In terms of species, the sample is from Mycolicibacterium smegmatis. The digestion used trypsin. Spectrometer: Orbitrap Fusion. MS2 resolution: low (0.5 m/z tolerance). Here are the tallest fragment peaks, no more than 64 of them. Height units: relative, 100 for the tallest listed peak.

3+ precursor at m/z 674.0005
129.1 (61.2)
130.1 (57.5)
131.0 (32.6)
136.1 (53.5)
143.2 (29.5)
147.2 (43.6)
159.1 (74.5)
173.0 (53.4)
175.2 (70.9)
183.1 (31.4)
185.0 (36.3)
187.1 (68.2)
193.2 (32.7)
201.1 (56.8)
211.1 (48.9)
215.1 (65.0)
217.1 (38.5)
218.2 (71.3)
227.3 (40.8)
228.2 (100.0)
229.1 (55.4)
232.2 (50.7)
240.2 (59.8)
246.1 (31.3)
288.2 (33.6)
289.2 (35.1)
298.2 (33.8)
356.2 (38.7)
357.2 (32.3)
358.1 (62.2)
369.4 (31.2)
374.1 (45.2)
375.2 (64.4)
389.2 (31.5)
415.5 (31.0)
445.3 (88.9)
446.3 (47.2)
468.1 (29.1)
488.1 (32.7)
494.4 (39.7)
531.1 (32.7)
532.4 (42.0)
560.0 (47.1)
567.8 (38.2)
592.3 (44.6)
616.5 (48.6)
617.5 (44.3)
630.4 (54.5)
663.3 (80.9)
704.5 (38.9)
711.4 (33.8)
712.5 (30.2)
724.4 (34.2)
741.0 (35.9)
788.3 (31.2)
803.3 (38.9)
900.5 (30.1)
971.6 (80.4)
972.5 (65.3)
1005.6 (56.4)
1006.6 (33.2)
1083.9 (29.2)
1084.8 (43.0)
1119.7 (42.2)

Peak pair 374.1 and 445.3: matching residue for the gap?
Here the gap is 71.2, a match for alanine (A) with its residue mass of 71.0.

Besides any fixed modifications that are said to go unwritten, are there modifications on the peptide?
Negative.

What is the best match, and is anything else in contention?
GTVEGDEDVIGDGIAFAGVAK (99%)

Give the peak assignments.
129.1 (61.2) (?)
130.1 (57.5) (?)
131.0 (32.6) (?)
136.1 (53.5) (?)
143.2 (29.5) (?)
147.2 (43.6) (y1)
159.1 (74.5) (b2)
173.0 (53.4) (?)
175.2 (70.9) (?)
183.1 (31.4) (?)
185.0 (36.3) (?)
187.1 (68.2) (?)
193.2 (32.7) (?)
201.1 (56.8) (?)
211.1 (48.9) (?)
215.1 (65.0) (?)
217.1 (38.5) (?)
218.2 (71.3) (y2)
227.3 (40.8) (?)
228.2 (100.0) (?)
229.1 (55.4) (?)
232.2 (50.7) (?)
240.2 (59.8) (?)
246.1 (31.3) (?)
288.2 (33.6) (?)
289.2 (35.1) (?)
298.2 (33.8) (?)
356.2 (38.7) (?)
357.2 (32.3) (?)
358.1 (62.2) (?)
369.4 (31.2) (?)
374.1 (45.2) (y4)
375.2 (64.4) (?)
389.2 (31.5) (?)
415.5 (31.0) (?)
445.3 (88.9) (y5)
446.3 (47.2) (?)
468.1 (29.1) (?)
488.1 (32.7) (?)
494.4 (39.7) (?)
531.1 (32.7) (?)
532.4 (42.0) (?)
560.0 (47.1) (y12²⁺)
567.8 (38.2) (?)
592.3 (44.6) (y6)
616.5 (48.6) (?)
617.5 (44.3) (?)
630.4 (54.5) (?)
663.3 (80.9) (y7)
704.5 (38.9) (?)
711.4 (33.8) (?)
712.5 (30.2) (?)
724.4 (34.2) (?)
741.0 (35.9) (?)
788.3 (31.2) (b16²⁺)
803.3 (38.9) (b8)
900.5 (30.1) (?)
971.6 (80.4) (?)
972.5 (65.3) (?)
1005.6 (56.4) (y11)
1006.6 (33.2) (y11 13C)
1083.9 (29.2) (?)
1084.8 (43.0) (?)
1119.7 (42.2) (?)

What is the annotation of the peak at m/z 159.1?
The identity of the m/z 159.1 peak is b2: the first 2 residues (GT), charge 1+.

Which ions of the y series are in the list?
y1, y2, y4, y5, y6, y7, y11 and y12.